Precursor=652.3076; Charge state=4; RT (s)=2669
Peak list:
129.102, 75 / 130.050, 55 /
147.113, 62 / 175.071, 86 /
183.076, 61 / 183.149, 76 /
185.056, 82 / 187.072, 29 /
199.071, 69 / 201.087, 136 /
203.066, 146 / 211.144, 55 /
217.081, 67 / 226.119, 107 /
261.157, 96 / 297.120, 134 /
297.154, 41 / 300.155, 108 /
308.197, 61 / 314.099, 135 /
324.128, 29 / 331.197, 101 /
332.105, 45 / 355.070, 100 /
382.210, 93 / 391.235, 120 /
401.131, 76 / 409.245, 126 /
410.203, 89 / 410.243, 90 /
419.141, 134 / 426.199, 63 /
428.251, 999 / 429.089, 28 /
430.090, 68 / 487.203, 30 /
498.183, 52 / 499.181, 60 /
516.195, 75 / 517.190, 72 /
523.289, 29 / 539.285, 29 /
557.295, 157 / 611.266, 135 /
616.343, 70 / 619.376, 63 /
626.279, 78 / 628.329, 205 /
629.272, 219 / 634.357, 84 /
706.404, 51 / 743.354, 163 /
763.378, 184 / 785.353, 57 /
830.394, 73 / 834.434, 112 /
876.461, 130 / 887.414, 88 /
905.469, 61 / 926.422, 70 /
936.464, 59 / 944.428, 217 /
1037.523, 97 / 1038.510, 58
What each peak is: y(1)+ +K at 147.113, y(3)+ +PS at 331.197, y(4)+ +P at 428.251, y(5)+ +E at 557.295, y(6)+ +A at 628.329, y(7)+ +D at 743.354, y(8)+ +S at 830.394, y(9)+ +G at 887.414, y(10)+ +G at 944.428, y(16)++ at 785.353, b(2)+ +DS at 203.066, b(3)+ +E at 332.105, b(4)+ +S at 419.141, b(5)+ +P at 516.195, b(6)+ +L at 629.272, b(9)+ +PPL at 936.464, b(10)+ +T at 1037.523, y(1)-H2O+ at 129.102, y(4)-H2O+ at 410.243, y(5)-H2O+ at 539.285, y(10)-H2O+ at 926.422, b(2)-H2O+ at 185.056, b(3)-H2O+ at 314.099, b(4)-H2O+ at 401.131, b(5)-H2O+ at 498.183, b(6)-H2O+ at 611.266, a(2)+ at 175.071, int AE-H2O at 183.076, int PL-CO at 183.149, int EG at 187.072, int SE-H2O at 199.071, int AE at 201.087, int PL at 211.144, int SE at 217.081, int PQ at 226.119, int PQA at 297.154, int PLP at 308.197, int PPLT at 409.245, int PQAE at 426.199, int PQAEAE at 626.279, int PPLTPQ at 634.357
First choice: DSESPLPPLTPQAEAEGGSDAEPPSK
Confidence: confident
Share of listed intensity explained: 72% | Backbone bonds with an ion: 16 of 25 | Source protein: Beta-taxilin (TXLNB, Q8N3L3) | Position in protein: 551-576 | Protein's organism: Homo sapiens | Measured neutral mass: 2605.201 Da

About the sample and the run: The sample was taken from Homo sapiens. Digested with trypsin. Fragmentation by HCD.